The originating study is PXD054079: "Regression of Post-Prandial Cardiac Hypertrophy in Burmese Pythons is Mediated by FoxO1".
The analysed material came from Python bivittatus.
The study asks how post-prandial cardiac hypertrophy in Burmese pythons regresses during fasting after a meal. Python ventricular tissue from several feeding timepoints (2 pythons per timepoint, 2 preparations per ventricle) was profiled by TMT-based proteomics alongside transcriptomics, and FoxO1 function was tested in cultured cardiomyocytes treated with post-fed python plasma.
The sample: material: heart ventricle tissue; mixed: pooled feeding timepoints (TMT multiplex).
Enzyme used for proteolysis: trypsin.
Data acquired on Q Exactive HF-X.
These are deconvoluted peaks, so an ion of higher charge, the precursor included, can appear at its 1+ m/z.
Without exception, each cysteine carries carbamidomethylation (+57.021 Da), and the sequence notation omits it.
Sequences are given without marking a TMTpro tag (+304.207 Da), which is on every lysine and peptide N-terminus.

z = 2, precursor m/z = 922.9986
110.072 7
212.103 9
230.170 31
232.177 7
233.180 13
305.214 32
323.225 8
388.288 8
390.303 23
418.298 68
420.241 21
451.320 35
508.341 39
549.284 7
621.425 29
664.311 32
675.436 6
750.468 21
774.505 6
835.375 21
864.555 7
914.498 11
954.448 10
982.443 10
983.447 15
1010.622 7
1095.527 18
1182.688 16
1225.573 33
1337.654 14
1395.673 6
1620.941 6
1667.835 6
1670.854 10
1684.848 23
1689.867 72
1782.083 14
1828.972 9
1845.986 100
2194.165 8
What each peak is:
- y1+ +K, 451.320
- y2+ +G, 508.341
- y3+ +L, 621.425
- y4+ +E, 750.468
- y6+ +FL, 1010.622
- b1+ +D, 420.241
- b2+ +E, 549.284
- b3+ +D, 664.311
- b5+ +GN, 835.375
- b6+ +F, 982.443
- b7+ +L, 1095.527
- b9+ +EL, 1337.654
- a6+, 954.448
- cleaved tag, 305.214
Top candidate: DEDGNFLELGK
Certainty: 99%
Modified residues: only the fixed ones | Elemental formula: C69[13C]14H131N15[15N]4O27 | Monoisotopic mass: 1843.9813 Da | Precursor mass error: +0.7 ppm | Explained intensity: 36% | Source protein: Voltage-dependent calcium channel subunit alpha-2/delta-3-like (LOC103059607, A0A9F2RA63)